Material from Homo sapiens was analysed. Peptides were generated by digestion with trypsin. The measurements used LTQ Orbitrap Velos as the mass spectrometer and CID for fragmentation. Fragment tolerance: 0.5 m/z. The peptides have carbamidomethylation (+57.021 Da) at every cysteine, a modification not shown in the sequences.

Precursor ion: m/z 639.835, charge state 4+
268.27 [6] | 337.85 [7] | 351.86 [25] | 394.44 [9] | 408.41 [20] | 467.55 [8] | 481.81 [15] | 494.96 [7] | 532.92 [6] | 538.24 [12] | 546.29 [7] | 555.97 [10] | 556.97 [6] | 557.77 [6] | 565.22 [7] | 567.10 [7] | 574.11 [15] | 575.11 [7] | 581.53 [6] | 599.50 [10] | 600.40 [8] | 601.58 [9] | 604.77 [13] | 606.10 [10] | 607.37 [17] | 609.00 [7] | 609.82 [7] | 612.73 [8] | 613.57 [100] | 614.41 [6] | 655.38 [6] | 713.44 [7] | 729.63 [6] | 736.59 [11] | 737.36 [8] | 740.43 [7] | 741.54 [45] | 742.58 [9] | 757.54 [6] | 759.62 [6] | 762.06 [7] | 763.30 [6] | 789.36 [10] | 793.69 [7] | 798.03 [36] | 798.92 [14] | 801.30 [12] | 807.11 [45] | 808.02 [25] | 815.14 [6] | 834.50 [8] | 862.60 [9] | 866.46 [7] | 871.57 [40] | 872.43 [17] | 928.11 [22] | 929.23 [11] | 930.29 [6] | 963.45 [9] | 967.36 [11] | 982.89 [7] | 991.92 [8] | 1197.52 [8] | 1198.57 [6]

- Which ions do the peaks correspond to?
  268.27: y2 +LK[Label:13C(6)15N(2)], 834.50: y7, 963.45: y8 +E, 1197.52: y10 +PH, 599.50: y10^2, 741.54: y13^2 +GNL, 798.03: y14^2 +I, 871.57: y15^2 +F, 928.11: y16^2 +L, 991.92: y17^2 +Q, 736.59: y19^3 +SH, 807.11: y21^3 +PD, 574.11: b5, 351.86: b6^2 +Q, 408.41: b7^2 +L, 481.81: b8^2 +F, 538.24: b9^2 +I, 575.11: b5 iso1, 1198.57: y10 iso1

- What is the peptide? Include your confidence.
  HPDSHQLFIGNLPHEVDK[Label:13C(6)15N(2)]SELK[Label:13C(6)15N(2)] (confident)

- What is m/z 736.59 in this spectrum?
  m/z 736.59 represents y19^3, namely the last 19 residues (SHQLFIGNLPHEVDKSELK), charge 3+.

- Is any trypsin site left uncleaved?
  It has none.